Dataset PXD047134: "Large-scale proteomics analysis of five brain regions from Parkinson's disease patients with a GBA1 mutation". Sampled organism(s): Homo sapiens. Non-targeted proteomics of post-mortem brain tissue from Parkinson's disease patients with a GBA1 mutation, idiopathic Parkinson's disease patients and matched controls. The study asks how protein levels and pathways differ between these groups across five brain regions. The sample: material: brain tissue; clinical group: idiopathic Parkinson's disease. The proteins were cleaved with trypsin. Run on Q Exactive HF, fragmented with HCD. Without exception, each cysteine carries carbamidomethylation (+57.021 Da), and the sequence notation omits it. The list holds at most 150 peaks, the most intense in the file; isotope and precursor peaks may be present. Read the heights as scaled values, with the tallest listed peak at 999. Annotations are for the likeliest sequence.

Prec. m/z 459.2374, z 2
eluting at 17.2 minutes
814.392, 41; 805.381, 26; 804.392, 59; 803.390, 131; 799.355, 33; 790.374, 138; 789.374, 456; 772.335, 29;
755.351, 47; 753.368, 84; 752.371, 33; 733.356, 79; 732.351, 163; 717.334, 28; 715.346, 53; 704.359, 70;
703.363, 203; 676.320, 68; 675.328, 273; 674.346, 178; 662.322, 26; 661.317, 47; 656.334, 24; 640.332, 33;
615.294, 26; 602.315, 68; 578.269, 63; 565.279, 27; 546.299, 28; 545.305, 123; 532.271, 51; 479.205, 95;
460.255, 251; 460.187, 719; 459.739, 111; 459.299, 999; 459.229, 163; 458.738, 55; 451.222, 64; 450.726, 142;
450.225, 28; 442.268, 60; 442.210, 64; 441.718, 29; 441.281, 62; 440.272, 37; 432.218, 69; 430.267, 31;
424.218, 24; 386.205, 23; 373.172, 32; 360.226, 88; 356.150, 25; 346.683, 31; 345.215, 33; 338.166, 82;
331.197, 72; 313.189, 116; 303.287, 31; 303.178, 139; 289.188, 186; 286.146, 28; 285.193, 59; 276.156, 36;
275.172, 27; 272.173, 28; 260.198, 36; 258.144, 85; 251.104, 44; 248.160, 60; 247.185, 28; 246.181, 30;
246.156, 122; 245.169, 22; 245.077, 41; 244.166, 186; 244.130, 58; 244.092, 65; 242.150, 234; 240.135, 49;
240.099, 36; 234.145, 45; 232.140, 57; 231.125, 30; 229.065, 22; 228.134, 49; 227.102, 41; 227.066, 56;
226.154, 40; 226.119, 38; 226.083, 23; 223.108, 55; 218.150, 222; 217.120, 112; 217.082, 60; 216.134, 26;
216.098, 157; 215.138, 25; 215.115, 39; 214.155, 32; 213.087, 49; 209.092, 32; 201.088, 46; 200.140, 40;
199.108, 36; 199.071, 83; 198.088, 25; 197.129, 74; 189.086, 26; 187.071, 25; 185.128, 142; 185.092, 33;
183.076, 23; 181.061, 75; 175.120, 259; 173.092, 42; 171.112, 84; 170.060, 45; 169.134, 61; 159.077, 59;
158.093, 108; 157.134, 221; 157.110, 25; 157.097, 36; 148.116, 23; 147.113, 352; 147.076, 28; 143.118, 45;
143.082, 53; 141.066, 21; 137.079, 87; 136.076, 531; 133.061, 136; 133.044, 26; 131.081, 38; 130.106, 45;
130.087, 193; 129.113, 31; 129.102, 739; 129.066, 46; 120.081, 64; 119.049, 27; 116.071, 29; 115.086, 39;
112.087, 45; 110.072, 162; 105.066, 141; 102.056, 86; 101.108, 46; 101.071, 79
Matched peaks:
  175.120 y1
  303.178 y2
  432.218 y3
  545.305 y4
  674.346 y5
  789.374 y6
  244.130 b2
  373.172 b3
  615.294 b5
  157.110 y1-H2O
  158.093 y1-NH3
  656.334 y5-H2O
  226.119 b2-H2O
  227.102 b2-NH3
  356.150 b3-NH3
  101.108 a1
  216.134 a2
  450.726 prec-NH3^2
  101.071 imm Q
  102.056 imm E
  112.087 imm R-NH3
  129.113 imm R
  790.374 y6 iso1
Candidates, best first:
1. KDELEQR (99%)
Elemental formula: C37H64N12O15; Error: -1.3 ppm; Intensity explained: 16%; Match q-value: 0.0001; Neutral mass: 916.460 Da; Order taken from the database: none